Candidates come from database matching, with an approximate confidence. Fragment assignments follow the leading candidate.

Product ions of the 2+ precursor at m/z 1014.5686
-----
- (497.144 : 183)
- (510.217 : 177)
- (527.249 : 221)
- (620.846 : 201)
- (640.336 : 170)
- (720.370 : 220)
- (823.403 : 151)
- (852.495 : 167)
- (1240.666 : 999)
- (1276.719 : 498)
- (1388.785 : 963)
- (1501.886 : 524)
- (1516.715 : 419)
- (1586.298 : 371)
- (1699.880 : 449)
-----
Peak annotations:
510.217: b5-17
527.249: b5
640.336: b6
1388.785: y11
1501.886: y12
Likeliest peptide: SENPVILFEHVLLYNLK (weak)
Observed mass: 2027.123 Da

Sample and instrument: Organism: Arabidopsis thaliana. Conditions of this sample: strain: Col-0; time: 2.5 weeks growth; medium: soil, 16 hour photoperiod. Peptides were produced with trypsin as the protease. The peptides were measured on Q Exactive.